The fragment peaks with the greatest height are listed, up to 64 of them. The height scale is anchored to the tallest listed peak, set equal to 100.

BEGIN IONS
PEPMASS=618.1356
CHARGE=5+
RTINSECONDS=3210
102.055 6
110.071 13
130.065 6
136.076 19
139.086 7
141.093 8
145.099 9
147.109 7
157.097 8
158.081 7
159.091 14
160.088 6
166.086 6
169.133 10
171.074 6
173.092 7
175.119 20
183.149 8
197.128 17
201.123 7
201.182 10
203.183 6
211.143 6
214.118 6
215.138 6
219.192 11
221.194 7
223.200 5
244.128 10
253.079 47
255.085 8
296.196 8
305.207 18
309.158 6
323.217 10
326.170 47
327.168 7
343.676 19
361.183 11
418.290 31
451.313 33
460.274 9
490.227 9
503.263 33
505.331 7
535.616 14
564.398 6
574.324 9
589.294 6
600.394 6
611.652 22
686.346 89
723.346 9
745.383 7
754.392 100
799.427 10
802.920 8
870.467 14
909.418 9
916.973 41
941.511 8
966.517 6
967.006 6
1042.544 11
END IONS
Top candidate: (+304.21)-HQVLHLDSTGDPLDVITAAIPVEGER
Est. probability: 99%
Molecular formula: C128[13C]7H220N37[15N]O44
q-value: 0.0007
Protein: SMP-30/Gluconolactonase/LRE-like region domain-containing protein (C7M84_024184, A0A3R7Q0A3)
Protein positions: 53-78
Order not fixed by the main ion series: H1-H5, L6-D7, S8-D11, L13-D14, G24-E25
Ion assignments: 175.12 y1; 361.18 y3; 490.23 y4; 589.29 y5; 686.35 y6; 343.68 y6^2+; 799.43 y7; 870.47 y8; 941.51 y9; 1042.54 y10; 460.27 b5^2+; 574.32 b7^2+; 754.39 b11^2+; 503.26 b11^3+; 802.92 b12^2+; 535.62 b12^3+; 916.97 b14^2+; 611.65 b14^3+; 966.52 b15^2+; 745.38 b11-H2O^2+; 169.13 int PV-CO; 173.09 int TA; 183.15 int PL-CO; 197.13 int PV; 211.14 int PL; 215.14 int IT; 244.13 int TAA; 326.17 int DPL; 102.06 imm E; 110.07 imm H

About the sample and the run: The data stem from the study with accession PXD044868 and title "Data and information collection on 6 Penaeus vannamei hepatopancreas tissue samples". Biological source: Penaeus vannamei. Experimental condition: material: hepatopancreas; treatment: white spot syndrome virus infection; time: 12 h post infection. Digested with trypsin. Instrument for these spectra: Q Exactive HF.